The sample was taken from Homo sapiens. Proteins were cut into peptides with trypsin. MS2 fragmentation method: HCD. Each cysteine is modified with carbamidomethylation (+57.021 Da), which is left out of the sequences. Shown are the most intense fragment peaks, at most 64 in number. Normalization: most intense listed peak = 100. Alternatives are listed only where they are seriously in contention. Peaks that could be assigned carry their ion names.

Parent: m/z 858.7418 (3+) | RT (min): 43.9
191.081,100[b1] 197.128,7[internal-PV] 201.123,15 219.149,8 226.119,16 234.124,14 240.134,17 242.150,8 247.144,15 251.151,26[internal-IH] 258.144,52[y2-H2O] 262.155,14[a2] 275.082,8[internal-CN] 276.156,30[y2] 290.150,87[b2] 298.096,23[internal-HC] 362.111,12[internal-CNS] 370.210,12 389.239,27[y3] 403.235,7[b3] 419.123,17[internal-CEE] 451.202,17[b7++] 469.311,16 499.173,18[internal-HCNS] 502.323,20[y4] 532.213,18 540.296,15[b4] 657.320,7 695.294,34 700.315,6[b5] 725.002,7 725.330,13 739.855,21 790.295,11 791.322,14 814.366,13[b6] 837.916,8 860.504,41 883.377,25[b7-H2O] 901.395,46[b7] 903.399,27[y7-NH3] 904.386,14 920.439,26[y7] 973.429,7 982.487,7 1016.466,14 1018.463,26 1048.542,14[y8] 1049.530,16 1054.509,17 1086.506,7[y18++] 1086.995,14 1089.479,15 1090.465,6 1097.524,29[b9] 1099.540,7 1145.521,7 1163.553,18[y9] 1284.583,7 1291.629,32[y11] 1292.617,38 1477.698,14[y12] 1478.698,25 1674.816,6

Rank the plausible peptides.
[Carbamyl]-FVIHCNSPVWGADKCEELLEK [0.99]